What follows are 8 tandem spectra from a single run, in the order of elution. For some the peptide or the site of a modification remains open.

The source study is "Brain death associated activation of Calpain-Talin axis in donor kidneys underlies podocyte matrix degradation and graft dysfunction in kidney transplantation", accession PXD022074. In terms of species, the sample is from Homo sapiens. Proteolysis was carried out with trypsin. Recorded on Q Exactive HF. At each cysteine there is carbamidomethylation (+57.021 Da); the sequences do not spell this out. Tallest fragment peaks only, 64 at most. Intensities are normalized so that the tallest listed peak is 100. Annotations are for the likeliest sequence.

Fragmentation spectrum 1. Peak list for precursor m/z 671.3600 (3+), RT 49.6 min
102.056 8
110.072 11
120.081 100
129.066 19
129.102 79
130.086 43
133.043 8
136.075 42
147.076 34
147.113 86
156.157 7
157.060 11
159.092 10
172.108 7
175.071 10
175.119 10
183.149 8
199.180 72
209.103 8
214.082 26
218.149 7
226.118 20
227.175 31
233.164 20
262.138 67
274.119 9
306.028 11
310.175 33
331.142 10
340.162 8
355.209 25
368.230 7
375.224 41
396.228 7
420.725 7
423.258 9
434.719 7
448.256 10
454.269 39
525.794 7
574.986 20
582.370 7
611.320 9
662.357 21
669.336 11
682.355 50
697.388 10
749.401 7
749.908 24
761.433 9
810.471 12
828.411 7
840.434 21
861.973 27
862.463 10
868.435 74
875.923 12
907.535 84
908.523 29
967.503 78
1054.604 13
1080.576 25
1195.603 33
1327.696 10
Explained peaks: 147.113 = y1 +K, 218.149 = y2 +A, 355.209 = y3 +H, 454.269 = y4 +V, 582.370 = y5 +K, 697.388 = y6 +D, 810.471 = y7 +L, 907.535 = y8 +P, 1054.604 = y9 +F, 861.973 = y16++, 175.071 = b2 +SS, 129.102 = y1-H2O, 130.086 = y1-NH3, 157.060 = b2-H2O, 214.082 = b3-H2O, 147.076 = a2, 226.118 = internal-PGA, 331.142 = internal-GLC, 110.072 = imm. H, 120.081 = imm. F, 133.043 = imm. C(cam)
Leading candidate: SSGGPGAGLCLFPLDKVHAK via the M+1 peak (confidence 99%)
Molecular formula: C89H143N25O26S
Monoisotopic mass: 2010.0357 Da
Bonds covered: 11 of 19
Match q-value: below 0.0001
Protein: Plexin-B2 (PLXNB2, O15031)
Position in protein: 303-322
Protein's organism: Homo sapiens

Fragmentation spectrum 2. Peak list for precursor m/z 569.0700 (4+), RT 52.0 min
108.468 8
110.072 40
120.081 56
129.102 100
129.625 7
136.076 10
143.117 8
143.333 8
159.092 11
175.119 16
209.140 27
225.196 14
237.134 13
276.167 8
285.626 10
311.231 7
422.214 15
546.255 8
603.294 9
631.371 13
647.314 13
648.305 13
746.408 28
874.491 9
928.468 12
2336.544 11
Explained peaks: 175.119 = y1 +R, 276.167 = y2 +T, 631.371 = y5 +LLE, 746.408 = y6 +D, 874.491 = y7 +K, 237.134 = b2 +HV, 422.214 = b4 +QG, 648.305 = b6 +PE, 209.140 = a2, 110.072 = imm. H
Leading candidate: HVQGPEPAKEVLLKDLLETR via the M+1 peak (confidence 90%)
Molecular formula: C101H170N28O31
Monoisotopic mass: 2271.2587 Da
Bonds covered: 8 of 19
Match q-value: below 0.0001
Protein: Cingulin (CGN, Q9P2M7)
Position in protein: 454-473
Protein's organism: Homo sapiens

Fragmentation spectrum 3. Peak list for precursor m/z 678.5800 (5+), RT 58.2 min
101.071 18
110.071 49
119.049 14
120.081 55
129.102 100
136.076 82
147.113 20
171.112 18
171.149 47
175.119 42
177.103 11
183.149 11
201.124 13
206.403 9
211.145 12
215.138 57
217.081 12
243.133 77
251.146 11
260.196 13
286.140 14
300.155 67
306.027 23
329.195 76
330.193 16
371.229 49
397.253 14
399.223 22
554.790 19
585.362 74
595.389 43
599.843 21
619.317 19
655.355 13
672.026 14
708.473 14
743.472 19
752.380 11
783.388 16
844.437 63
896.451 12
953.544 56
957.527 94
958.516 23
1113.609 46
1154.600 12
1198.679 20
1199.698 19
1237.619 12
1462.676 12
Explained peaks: 147.113 = y1 +K, 260.196 = y2 +L, 397.253 = y3 +H, 595.389 = y5 +VV, 708.473 = y6 +L, 1198.679 = y10, 599.843 = y10++, 953.544 = b10, 129.102 = y1-H2O, 655.355 = y11-H2O++, 171.149 = a2, 101.071 = imm. Q, 110.071 = imm. H, 136.076 = imm. Y
Leading candidate: VVLRGVGGSQPPDIDKTELVEPTEYLVVHLK via the M+1 peak (confidence 60%)

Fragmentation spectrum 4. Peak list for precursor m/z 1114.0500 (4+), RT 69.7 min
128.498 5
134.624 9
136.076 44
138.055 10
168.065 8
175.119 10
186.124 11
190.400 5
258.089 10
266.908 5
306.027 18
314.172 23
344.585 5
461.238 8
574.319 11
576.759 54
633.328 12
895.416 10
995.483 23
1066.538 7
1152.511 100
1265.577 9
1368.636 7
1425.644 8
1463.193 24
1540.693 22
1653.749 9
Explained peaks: 175.119 = y1 +R, 633.328 = y6, 895.416 = y8 +FD, 1152.511 = y10 +PC, 576.759 = y10++, 1265.577 = y11 +I, 1463.193 = b26++, 186.124 = a2, 258.089 = internal-PC, 136.076 = imm. Y
Leading candidate: NVQGIIEILKGM(ox)QELGVHPDQETYTDYVIPCFDSVNSAR via the M+1 peak (confidence 45%) / NVQGIIEILKGMQELGVHP(ox)DQETYTDYVIPCFDSVNSAR via the M+1 peak (confidence 10%)
The fragments leave the site open.

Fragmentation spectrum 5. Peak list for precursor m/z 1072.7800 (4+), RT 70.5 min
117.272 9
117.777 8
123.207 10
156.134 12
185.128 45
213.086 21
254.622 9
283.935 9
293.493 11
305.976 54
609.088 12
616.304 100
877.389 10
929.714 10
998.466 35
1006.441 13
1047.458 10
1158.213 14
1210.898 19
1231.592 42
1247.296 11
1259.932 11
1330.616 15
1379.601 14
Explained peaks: 1006.441 = y9, 1231.592 = y11 +PK, 616.304 = y11++, 185.128 = b2 +IA
Leading candidate: IAIPDFGTGAMENWGLITYRETNLLYDPKESASSNQQR via the M+2 peak (confidence 45%) / IAIPDFGTGAMEN(deam)WGLITYRETNLLYDPKESASSNQQR via the M+1 peak (confidence 5%) / IAIPDFGTGAMENWGLITYRETN(deam)LLYDPKESASSNQQR via the M+1 peak (confidence 5%)
Deamidation and a 13C precursor both add about 1 Da.

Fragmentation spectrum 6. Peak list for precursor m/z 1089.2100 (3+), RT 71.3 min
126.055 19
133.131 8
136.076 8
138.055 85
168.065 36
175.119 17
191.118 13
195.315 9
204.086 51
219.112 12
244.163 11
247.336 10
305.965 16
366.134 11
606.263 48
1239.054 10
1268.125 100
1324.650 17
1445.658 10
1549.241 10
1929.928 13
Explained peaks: 175.119 = y1 +R, 606.263 = y5, 1268.125 = y21++, 1324.650 = y22++ +L, 219.112 = b2 +AF, 191.118 = a2, 136.076 = imm. Y
Leading candidate: AFVGNQLPFIGFTYYRENLLLSDSPSCR via the M+1 peak (confidence 50%) / AFVGN(deam)QLPFIGFTYYRENLLLSDSPSCR (confidence 10%)
Deamidation and a 13C precursor both add about 1 Da.

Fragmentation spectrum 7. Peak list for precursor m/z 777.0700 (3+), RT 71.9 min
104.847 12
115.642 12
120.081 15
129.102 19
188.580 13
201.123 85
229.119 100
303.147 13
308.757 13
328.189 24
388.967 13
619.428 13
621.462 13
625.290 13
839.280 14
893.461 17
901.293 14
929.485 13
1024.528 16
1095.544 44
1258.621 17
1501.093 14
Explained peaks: 1024.528 = y8, 1095.544 = y9 +A, 1258.621 = y10 +Y, 229.119 = b2 +DL, 328.189 = b3 +V, 201.123 = a2, 120.081 = imm. F
Leading candidate: DLVLSGDLGSLYAMTQDKVFR via the M+1 peak (confidence 90%)
Molecular formula: C103H166N26O33S
Monoisotopic mass: 2327.1831 Da
Bonds covered: 5 of 20
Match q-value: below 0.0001
Protein: Plexin-B2 (PLXNB2, O15031)
Position in protein: 443-463
Protein's organism: Homo sapiens

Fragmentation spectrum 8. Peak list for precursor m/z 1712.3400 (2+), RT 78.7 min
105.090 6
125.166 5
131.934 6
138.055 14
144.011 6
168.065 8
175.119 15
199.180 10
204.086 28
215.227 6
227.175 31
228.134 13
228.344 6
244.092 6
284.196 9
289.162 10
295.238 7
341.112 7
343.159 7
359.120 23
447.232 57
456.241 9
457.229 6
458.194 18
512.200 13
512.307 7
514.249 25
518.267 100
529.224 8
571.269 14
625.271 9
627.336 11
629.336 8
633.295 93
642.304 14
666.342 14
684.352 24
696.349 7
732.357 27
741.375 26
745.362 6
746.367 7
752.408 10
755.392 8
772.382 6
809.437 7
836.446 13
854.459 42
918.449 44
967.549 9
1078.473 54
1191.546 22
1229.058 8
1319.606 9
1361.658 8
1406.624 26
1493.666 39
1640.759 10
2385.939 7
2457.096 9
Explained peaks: 175.119 = y1 +R, 289.162 = y2 +N, 447.232 = y4 +GT, 518.267 = y5 +A, 633.295 = y6 +D, 732.357 = y7 +V, 918.449 = y8 +W, 1078.473 = y9 +C, 1191.546 = y10 +L, 1319.606 = y11 +Q, 1406.624 = y12 +S, 1493.666 = y13 +S, 1640.759 = y14 +F, 2457.096 = y22, 1229.058 = y22++, 227.175 = b2 +IL, 684.352 = b6, 854.459 = b8 +LG, 967.549 = b9 +L, 1361.658 = y25-H2O++, 666.342 = b6-H2O, 836.446 = b8-H2O, 199.180 = a2, 228.134 = internal-VQ, 244.092 = internal-QD, 284.196 = internal-LGL, 343.159 = internal-VQD, 359.120 = internal-QDD, 456.241 = internal-LVQD
Leading candidate: ILVQDDLGLPN(deam)GLTFDAFSSQLCWVDAGTNR (confidence 90%)
Molecular formula: C151H231N39O50S
Monoisotopic mass: 3422.6453 Da
Bonds covered: 17 of 30
Protein: Nidogen-1 (NID1, P14543)
Position in protein: 1102-1132
Protein's organism: Homo sapiens